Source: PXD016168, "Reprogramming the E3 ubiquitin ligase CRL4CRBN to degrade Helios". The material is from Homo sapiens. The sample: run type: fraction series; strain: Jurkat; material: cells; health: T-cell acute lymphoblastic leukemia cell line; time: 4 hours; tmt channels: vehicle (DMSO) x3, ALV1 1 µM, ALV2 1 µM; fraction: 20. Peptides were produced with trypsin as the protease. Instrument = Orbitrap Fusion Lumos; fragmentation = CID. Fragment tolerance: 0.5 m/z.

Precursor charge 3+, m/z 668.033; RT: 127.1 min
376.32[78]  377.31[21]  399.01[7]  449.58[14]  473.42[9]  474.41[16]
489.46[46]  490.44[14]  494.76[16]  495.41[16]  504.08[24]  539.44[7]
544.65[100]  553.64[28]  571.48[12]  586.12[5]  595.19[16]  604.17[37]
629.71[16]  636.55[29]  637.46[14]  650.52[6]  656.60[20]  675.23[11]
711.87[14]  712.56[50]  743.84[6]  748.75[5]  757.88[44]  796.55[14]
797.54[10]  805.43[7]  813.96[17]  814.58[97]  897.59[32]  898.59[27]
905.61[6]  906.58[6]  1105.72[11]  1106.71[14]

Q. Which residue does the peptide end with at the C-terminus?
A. Lysine, written K.

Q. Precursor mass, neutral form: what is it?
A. Applying (m/z − 1.00728) × 3 yields 2001.077 Da.

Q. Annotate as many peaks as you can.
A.
- 376.32: y1
- 489.46: y2
- 636.55: y3
- 796.55: y4
- 399.01: y4++
- 897.59: y5
- 449.58: y5++
- 905.61: b6
- 504.08: b7++
- 1105.72: b8
- 553.64: b8++
- 604.17: b9++
- 544.65: b8-H2O++
- 813.96: b12++ or y12-H2O++
- 377.31: y1 iso1
- 490.44: y2 iso1
- 637.46: y3 iso1

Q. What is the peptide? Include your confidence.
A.
- (tmt)-QYQAGQTVTC(cam)FLK(tmt) (near certain)

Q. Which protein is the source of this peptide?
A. Protein RRP5 homolog (PDCD11, Q14690), residues 1145 to 1157.